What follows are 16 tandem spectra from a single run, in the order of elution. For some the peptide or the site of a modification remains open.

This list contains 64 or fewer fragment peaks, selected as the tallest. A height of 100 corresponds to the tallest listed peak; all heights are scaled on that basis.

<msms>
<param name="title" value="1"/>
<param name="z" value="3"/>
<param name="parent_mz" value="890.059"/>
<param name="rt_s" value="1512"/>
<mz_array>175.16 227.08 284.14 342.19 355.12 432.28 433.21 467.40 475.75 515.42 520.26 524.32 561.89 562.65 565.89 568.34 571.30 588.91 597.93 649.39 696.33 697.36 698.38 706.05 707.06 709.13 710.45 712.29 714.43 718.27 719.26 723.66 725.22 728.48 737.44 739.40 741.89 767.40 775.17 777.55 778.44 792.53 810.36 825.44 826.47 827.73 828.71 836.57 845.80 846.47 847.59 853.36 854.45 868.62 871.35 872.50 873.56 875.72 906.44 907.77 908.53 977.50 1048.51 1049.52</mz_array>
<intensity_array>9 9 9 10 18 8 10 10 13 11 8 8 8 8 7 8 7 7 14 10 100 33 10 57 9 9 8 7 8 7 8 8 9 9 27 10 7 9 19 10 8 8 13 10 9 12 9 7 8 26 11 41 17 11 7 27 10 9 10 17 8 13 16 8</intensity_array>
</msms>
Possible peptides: {"NEATDHNAPPM(+15.99)PEGAAAAEQESGTQK via the M+1 peak": 0.99}
Assignments: 227.08 = b2-NH3, 433.21 = y4, 475.75 = b9²⁺, 520.26 = y5, 524.32 = b10²⁺, 597.93 = b11²⁺, 649.39 = y6, 728.48 = y15-H2O²⁺, 737.44 = y15²⁺, 739.40 = b14²⁺, 775.17 = b15²⁺, 810.36 = b16²⁺, 853.36 = b8, 854.45 = b8 13C, 872.50 = b18-H2O²⁺, 906.44 = y8, 977.50 = y9, 1048.51 = y10, 1049.52 = y10 13C

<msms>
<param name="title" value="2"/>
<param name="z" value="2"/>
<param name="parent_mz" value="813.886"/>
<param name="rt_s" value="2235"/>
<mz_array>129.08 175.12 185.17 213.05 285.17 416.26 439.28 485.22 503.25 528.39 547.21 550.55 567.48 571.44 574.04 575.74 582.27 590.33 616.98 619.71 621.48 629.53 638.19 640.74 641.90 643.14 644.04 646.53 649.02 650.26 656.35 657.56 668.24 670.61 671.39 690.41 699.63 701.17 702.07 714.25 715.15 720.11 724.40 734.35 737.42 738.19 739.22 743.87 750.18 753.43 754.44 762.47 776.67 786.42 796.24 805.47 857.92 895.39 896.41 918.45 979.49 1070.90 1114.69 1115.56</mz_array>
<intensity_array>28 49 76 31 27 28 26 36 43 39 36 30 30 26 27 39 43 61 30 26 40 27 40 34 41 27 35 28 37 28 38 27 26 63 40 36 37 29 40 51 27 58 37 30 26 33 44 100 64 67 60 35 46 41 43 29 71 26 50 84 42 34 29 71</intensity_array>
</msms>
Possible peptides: {"GATGPEAM(+15.99)AAYSSIQR via the M+1 peak": 0.99}
Assignments: 129.08 = b2, 175.12 = y1, 285.17 = y2-H2O, 416.26 = y3, 439.28 = y8-H2O²⁺, 503.25 = y4, 590.33 = y5, 670.61 = y12²⁺, 753.43 = y6, 895.39 = y8

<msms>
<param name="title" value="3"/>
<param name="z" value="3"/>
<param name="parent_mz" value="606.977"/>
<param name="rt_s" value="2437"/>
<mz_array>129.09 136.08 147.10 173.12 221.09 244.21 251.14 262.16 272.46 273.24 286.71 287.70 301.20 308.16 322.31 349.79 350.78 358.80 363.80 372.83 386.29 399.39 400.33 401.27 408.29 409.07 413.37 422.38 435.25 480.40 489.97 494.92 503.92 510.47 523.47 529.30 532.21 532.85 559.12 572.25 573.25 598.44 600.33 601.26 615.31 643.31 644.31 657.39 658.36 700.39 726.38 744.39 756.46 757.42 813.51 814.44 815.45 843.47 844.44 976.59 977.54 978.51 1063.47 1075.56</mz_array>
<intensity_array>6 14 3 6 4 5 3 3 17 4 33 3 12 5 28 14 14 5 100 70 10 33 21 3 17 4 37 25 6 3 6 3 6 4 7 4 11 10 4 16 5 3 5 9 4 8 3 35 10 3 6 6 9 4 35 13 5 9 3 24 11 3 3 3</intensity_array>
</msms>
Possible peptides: no confident match

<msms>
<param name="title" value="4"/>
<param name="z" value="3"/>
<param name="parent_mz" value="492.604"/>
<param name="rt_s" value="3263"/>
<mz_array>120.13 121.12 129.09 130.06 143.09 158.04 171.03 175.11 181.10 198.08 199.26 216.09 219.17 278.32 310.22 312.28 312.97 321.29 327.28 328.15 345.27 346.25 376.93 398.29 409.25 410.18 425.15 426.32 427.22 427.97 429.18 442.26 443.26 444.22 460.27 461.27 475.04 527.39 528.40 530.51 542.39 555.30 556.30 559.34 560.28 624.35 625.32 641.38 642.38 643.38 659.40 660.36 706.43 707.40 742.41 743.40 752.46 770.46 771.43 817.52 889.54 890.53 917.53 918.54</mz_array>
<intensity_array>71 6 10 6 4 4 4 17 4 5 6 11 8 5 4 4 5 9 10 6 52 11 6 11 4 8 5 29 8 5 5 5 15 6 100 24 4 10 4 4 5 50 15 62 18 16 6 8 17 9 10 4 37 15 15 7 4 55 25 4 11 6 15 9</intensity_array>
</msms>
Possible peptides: {"RLGVESQFVN(+0.98)GLR": 0.98}
Assignments: 120.13 = immonium F, 129.09 = a1, 175.11 = y1, 278.32 = b5²⁺, 310.22 = b3-NH3, 327.28 = b3, 345.27 = y3, 398.29 = a4, 426.32 = b4, 427.22 = b4 13C, 442.26 = y4-H2O, 443.26 = y4-NH3, 444.22 = y4-NH3 13C, 460.27 = y4, 527.39 = a5, 542.39 = y5-NH3, 555.30 = b5, 556.30 = b5 13C, 559.34 = y5, 560.28 = y5 13C, 624.35 = b6-H2O, 642.38 = b6, 643.38 = b6 13C, 706.43 = y6, 707.40 = y6 13C, 752.46 = b7-H2O, 770.46 = b7, 771.43 = b7 13C, 917.53 = b8, 918.54 = b8 13C

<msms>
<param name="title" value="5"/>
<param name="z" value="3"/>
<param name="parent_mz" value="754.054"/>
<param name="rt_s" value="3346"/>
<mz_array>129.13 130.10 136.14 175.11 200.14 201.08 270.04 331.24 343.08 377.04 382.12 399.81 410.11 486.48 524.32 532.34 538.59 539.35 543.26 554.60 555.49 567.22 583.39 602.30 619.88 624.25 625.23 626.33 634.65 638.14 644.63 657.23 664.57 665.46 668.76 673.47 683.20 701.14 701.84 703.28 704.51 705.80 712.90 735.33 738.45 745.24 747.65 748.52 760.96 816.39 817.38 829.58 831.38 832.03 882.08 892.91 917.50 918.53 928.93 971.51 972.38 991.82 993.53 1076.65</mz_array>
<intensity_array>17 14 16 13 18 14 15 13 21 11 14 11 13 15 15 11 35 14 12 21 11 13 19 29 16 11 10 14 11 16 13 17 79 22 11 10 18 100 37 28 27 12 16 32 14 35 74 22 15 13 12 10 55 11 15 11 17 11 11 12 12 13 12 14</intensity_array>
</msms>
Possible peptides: {"QVETHGLKDGEFTLTQEGLR via the M+2 peak": 0.99}
Assignments: 175.11 = y1, 200.14 = a2, 602.30 = y5, 683.20 = y12²⁺, 703.28 = y6, 816.39 = y7, 892.91 = b16²⁺, 917.50 = y8, 918.53 = y8 13C

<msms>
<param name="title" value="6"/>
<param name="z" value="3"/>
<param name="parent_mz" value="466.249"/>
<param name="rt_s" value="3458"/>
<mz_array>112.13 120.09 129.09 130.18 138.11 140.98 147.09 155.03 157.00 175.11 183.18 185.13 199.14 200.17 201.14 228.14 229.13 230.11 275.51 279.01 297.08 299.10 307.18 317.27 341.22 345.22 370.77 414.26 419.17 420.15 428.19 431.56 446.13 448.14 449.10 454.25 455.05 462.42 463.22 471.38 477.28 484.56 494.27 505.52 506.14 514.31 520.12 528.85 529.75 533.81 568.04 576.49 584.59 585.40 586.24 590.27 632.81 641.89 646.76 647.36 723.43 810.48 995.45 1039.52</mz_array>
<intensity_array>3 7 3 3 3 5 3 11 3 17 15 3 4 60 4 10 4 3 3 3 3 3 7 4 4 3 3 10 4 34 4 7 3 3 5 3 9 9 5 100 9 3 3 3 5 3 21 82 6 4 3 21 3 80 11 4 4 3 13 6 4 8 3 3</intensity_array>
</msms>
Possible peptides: {"NLLN(+0.98)NSFVYRR": 0.65, "NLLNN(+0.98)SFVYRR": 0.25}
Assignments (first sequence): 120.09 = immonium F, 175.11 = y1, 200.17 = a2, 228.14 = b2, 341.22 = b3, 370.77 = y5²⁺, 414.26 = y6²⁺, 462.42 = y7-H2O²⁺, 471.38 = y7²⁺, 477.28 = y3-NH3, 494.27 = y3, 520.12 = y8-H2O²⁺ or y8-NH3²⁺, 528.85 = y8²⁺, 533.81 = b9²⁺, 576.49 = y9-H2O²⁺ or y4-NH3, 585.40 = y9²⁺, 641.89 = y10²⁺

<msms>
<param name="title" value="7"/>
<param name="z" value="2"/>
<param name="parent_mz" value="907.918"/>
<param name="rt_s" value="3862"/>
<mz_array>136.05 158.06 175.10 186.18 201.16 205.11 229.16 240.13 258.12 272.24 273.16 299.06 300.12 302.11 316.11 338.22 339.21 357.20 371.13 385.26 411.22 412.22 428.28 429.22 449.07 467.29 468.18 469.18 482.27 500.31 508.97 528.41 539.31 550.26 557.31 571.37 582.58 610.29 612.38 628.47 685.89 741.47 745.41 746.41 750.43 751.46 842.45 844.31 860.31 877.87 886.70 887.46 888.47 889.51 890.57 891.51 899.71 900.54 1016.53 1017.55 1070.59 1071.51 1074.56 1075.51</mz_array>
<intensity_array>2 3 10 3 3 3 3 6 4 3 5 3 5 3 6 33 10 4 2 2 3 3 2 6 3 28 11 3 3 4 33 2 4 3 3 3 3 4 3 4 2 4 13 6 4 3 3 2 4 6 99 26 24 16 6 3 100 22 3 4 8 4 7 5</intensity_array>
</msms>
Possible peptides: {"(+43.01)-SGQIAALDRDYDEYR": 0.80, "other": 0.20}
Assignments: 136.05 = immonium Y, 175.10 = y1, 299.06 = b3-NH3, 316.11 = b3, 338.22 = y2, 411.22 = b4-H2O, 429.22 = b4, 467.29 = y3, 468.18 = y3 13C, 482.27 = b5-H2O, 500.31 = b5, 508.97 = y7²⁺, 571.37 = b6, 745.41 = y5, 746.41 = y5 13C, 750.43 = y12²⁺, 842.45 = y6-H2O, 860.31 = y6, 1016.53 = y7, 1070.59 = b10, 1071.51 = b10 13C

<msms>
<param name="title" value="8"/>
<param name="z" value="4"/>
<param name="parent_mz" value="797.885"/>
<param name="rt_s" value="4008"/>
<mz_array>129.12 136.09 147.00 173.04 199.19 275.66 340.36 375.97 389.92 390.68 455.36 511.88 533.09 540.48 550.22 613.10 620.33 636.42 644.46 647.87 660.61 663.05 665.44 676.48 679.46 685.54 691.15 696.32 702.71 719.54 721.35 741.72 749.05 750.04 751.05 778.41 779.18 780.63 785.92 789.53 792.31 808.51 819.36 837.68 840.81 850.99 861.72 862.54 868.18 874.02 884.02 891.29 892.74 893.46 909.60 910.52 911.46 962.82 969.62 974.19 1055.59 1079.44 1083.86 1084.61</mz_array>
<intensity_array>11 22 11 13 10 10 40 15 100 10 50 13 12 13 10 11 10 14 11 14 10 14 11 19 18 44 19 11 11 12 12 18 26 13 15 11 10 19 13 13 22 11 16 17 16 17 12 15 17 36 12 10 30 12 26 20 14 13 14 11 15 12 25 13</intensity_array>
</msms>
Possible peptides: {"ARGHQEVMIGYSDSNKDGGYLTSTWSLSK via the M+1 peak": 0.85, "other": 0.15}
Assignments: 129.12 = y1-H2O, 136.09 = immonium Y, 340.36 = b6²⁺, 389.92 = b7²⁺, 455.36 = b8²⁺ or y8²⁺, 511.88 = b9²⁺ or y9²⁺, 540.48 = b10²⁺, 550.22 = b5, 620.33 = y5, 665.44 = b12²⁺, 679.46 = b6, 721.35 = y6, 778.41 = b7, 808.51 = y7, 909.60 = y8 or b8, 1083.86 = y20²⁺ or b20²⁺

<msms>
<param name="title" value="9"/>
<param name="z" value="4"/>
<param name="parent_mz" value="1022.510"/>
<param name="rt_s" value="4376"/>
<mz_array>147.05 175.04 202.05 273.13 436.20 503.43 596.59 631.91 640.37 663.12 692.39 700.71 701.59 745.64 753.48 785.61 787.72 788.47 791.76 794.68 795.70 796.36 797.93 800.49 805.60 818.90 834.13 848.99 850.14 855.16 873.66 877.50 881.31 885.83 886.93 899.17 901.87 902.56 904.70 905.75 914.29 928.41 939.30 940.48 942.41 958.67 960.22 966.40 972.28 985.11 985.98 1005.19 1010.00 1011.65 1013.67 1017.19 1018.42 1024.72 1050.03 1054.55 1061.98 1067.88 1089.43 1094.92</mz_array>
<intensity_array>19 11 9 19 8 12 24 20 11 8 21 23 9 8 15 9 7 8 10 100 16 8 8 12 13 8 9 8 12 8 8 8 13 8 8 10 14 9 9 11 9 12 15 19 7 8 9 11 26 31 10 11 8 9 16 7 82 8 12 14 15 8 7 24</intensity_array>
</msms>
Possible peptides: {"NSAYKQIVDDGLAAQDQHSKLTDPVEAHDWLHGSLAR via the M+1 peak": 0.98}
Assignments: 175.04 = y1, 202.05 = b2, 273.13 = b3, 436.20 = b4, 503.43 = y5, 596.59 = y10²⁺ or b11²⁺, 631.91 = y11²⁺, 640.37 = y6, 692.39 = b6, 753.48 = y7, 794.68 = y14²⁺, 805.60 = b7, 834.13 = b23³⁺, 902.56 = y16²⁺, 928.41 = y25³⁺, 985.11 = y27³⁺, 1054.55 = y9, 1094.92 = y30³⁺

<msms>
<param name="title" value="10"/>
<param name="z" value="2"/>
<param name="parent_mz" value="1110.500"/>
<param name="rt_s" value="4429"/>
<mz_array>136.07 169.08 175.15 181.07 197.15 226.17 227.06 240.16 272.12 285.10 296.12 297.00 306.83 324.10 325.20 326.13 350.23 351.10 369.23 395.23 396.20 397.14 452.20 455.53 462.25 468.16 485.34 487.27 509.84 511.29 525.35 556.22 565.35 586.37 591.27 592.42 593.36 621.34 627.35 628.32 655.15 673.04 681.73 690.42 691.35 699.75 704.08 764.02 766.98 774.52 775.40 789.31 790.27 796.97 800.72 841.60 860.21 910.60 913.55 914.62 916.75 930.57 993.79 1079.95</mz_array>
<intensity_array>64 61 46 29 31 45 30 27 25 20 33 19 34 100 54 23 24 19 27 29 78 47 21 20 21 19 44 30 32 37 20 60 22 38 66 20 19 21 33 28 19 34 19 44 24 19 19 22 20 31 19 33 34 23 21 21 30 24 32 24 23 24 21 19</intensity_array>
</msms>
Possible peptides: {"YC(+57.02)YADPVTGGM(+15.99)QAVVETWR via the M+1 peak": 0.99}
Assignments: 175.15 = y1, 296.12 = a2, 324.10 = b2, 462.25 = y3, 487.27 = b3, 591.27 = y4, 592.42 = y4 13C, 655.15 = b5-H2O, 673.04 = b5, 690.42 = y5, 691.35 = y5 13C, 789.31 = y6, 860.21 = y7

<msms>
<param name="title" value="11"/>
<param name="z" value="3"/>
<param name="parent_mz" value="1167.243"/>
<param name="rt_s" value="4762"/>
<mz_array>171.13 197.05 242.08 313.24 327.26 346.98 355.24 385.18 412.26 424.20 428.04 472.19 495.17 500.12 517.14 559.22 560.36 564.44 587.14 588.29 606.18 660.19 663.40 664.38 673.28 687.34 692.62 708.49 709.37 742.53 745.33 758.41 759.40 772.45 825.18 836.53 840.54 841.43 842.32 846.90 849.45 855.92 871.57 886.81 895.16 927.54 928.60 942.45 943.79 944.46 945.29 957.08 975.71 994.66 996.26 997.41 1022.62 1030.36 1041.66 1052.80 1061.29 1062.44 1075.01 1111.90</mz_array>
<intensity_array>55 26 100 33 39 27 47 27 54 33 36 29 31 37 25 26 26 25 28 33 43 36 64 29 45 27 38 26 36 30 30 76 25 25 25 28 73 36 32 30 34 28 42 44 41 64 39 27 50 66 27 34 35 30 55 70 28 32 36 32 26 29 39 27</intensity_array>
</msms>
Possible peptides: {"AVALGM(+15.99)QAIANGDATIVVAGGQESMSLSPHAQTMR via the M+1 peak": 0.75, "AVALGM(+15.99)QAIAN(+0.98)GDATIVVAGGQESMSLSPHAQTMR": 0.05, "AVALGM(+15.99)QAIANGDATIVVAGGQ(+0.98)ESMSLSPHAQTMR": 0.05}
Assignments (first sequence): 171.13 = b2, 242.08 = b3, 355.24 = b4, 412.26 = b5, 517.14 = y4-H2O, 559.22 = b6, 564.44 = y10²⁺, 606.18 = y5, 687.34 = b7, 758.41 = b8, 759.40 = b8 13C, 840.54 = y7, 841.43 = y7 13C, 871.57 = b9, 927.54 = y8, 928.60 = y8 13C, 942.45 = b10, 943.79 = y18²⁺, 1022.62 = y9-H2O

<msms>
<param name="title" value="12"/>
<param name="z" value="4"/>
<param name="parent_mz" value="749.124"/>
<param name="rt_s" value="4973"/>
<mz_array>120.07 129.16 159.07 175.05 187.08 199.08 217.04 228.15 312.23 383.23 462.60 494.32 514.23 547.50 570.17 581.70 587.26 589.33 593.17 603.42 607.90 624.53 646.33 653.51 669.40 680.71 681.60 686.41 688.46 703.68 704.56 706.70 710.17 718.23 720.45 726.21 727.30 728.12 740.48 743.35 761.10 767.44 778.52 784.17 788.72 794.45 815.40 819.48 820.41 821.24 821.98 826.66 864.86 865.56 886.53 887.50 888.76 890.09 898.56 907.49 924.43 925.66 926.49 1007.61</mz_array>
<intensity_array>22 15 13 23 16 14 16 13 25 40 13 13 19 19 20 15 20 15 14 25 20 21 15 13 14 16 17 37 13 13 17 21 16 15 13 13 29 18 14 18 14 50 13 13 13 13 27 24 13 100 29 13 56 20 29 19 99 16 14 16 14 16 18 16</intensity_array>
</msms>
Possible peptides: {"ESIAMYEQGGRQELADAEKAEVAVIER via the M+1 peak": 0.99}
Assignments: 175.05 = y1, 217.04 = b2, 383.23 = b4-H2O, 514.23 = b5-H2O, 587.26 = y5, 607.90 = y11²⁺, 686.41 = y6, 740.48 = b13²⁺, 815.40 = y7, 821.24 = y22³⁺, 821.98 = y15²⁺, 864.86 = y23³⁺, 886.53 = y8, 887.50 = y8 13C, 888.76 = y24³⁺, 890.09 = b16²⁺, 925.66 = b17²⁺

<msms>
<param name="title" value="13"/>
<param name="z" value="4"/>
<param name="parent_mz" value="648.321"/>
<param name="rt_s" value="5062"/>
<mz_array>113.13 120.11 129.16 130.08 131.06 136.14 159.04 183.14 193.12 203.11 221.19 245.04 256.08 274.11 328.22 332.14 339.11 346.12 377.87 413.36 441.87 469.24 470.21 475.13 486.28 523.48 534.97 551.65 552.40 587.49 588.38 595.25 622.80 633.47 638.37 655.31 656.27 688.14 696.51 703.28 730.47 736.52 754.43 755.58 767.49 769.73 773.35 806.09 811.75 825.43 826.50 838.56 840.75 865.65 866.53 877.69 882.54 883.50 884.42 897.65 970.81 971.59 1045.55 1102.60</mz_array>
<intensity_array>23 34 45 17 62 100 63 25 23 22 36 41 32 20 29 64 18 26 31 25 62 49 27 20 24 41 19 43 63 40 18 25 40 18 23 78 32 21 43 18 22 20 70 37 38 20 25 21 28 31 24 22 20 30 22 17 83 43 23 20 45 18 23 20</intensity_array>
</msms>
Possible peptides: unidentified

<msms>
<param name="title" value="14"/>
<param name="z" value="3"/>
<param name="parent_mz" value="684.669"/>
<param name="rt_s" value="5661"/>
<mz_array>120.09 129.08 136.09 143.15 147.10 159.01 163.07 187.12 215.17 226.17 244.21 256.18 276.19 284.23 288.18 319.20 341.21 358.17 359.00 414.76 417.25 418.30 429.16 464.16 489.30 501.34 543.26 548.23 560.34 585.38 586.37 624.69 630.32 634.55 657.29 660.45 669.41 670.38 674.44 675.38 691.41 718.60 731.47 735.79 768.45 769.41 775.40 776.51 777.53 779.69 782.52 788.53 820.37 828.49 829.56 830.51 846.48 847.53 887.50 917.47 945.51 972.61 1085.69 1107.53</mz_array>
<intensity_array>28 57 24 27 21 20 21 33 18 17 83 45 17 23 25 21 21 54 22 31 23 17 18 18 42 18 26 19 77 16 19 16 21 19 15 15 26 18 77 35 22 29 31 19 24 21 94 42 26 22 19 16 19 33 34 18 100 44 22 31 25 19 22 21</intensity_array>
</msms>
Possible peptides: {"(+43.01)-FKQLMETGEVATNAMNPK": 0.35, "other": 0.65}
Assignments: 120.09 = immonium F, 129.08 = y1-H2O, 147.10 = y1, 163.07 = a1, 226.17 = y2-H2O, 244.21 = y2, 319.20 = b2, 341.21 = y3-NH3, 358.17 = y3, 429.16 = b3-H2O, 489.30 = y4, 543.26 = y5-NH3 or b4-NH3, 560.34 = y5 or b4, 630.32 = b11-H2O²⁺, 674.44 = y6, 675.38 = y6 13C, 691.41 = b5, 775.40 = y7, 776.51 = y7 13C, 782.52 = b14²⁺, 820.37 = b6, 828.49 = y8-H2O, 846.48 = y8, 847.53 = y8 13C, 945.51 = y9, 1107.53 = b9

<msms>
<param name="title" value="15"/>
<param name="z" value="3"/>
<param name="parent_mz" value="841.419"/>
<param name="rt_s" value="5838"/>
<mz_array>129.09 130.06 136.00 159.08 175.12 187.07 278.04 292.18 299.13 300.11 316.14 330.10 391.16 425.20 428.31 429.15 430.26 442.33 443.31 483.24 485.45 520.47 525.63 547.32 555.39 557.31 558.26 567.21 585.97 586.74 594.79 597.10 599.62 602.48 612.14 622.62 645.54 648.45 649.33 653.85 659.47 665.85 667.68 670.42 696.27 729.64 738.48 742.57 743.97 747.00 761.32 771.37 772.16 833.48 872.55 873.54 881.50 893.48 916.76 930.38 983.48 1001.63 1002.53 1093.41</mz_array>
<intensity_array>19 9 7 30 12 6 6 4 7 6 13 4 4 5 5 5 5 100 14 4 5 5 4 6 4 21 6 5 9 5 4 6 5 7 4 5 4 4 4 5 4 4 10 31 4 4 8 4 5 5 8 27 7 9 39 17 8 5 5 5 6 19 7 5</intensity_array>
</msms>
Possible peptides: {"YKGLGEMNAEQLWETTLDPAVR via the M+1 peak": 0.99}
Assignments: 159.08 = immonium W, 175.12 = y1, 292.18 = b2, 442.33 = y4, 443.31 = y4 13C, 547.32 = b10²⁺, 557.31 = y5, 558.26 = y5 13C, 648.45 = b6, 667.68 = b12²⁺, 670.42 = y6, 771.37 = y7, 872.55 = y8, 873.54 = y8 13C, 893.48 = b8, 1001.63 = y9, 1002.53 = y9 13C

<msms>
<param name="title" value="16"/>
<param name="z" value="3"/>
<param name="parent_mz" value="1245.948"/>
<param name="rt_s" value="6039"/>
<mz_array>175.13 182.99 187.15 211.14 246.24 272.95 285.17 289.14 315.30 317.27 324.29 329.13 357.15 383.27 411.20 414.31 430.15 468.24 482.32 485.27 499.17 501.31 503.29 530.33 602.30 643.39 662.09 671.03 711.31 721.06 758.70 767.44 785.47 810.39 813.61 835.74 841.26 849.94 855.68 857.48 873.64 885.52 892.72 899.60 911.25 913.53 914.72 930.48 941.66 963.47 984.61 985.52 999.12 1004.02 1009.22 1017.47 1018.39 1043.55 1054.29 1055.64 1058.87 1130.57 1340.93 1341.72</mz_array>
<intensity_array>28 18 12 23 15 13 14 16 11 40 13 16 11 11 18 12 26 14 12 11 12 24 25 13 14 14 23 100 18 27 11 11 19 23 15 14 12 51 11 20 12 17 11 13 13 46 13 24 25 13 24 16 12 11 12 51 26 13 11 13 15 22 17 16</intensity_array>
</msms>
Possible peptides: {"AGC(+57.02)SVHVVTEELDDGEVLGQAEVPILSGDDAAALAAR via the M+1 peak": 0.98}
Assignments: 175.13 = y1, 246.24 = y2, 289.14 = b3, 317.27 = y3, 430.15 = y4, 501.31 = y5, 643.39 = y7, 671.03 = y14²⁺, 711.31 = b7, 810.39 = b8, 849.94 = b16²⁺, 899.60 = b17²⁺, 930.48 = y10, 984.61 = b19²⁺, 1017.47 = y11, 1018.39 = y11 13C, 1130.57 = y12

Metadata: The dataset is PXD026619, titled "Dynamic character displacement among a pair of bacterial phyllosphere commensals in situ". The study covers Rhizobium sp. Leaf68 and Sphingomonas sp. Leaf257. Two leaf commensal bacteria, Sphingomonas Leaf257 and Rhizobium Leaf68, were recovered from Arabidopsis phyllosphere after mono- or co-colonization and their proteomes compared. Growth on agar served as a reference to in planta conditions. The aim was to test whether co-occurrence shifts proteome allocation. Digestion protease: trypsin. Fragment spectra were generated by HCD and measured on Orbitrap Fusion. The fragment scans are low resolution (about ±0.5 m/z).